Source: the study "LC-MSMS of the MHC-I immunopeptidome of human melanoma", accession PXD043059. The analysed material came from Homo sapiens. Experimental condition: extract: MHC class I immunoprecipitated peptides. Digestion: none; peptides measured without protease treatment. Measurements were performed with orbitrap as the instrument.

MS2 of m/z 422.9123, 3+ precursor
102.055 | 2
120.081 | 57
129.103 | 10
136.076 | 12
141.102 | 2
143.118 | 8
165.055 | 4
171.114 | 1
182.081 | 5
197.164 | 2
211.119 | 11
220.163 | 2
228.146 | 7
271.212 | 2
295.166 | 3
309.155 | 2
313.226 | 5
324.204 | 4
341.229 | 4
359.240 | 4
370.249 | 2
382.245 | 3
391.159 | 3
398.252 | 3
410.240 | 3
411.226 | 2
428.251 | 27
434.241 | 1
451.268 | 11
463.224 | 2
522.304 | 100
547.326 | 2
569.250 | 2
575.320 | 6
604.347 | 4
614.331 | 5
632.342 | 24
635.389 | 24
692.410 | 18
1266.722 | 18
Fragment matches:
| m/z | ion |
|---|---|
| 182.08 | y1 +Y |
| 295.17 | y2 +L |
| 451.27 | y3 +R |
| 522.30 | y4 +A |
| 635.39 | y5 +L |
| 692.41 | y6 +G |
| 313.23 | b3 +KLA |
| 428.25 | b4 +D |
| 575.32 | b5 +F |
| 632.34 | b6 +G |
| 434.24 | y3-NH3 |
| 410.24 | b4-H2O |
| 411.23 | b4-NH3 |
| 614.33 | b6-H2O |
| 547.33 | a5 |
| 604.35 | a6 |
| 1266.72 | precursor |
| 143.12 | internal GL-CO |
| 171.11 | internal GL |
| 228.15 | internal AR |
| 341.23 | internal LAR |
| 391.16 | internal ADFG |
| 398.25 | internal GLAR |
| 120.08 | F immonium |
| 136.08 | Y immonium |
Best candidate: KLADFGLARLY, tentative; or KLADFGLARIY, tentative
The sequence fits with Ile and with Leu.
Neutral mass: 1265.715 Da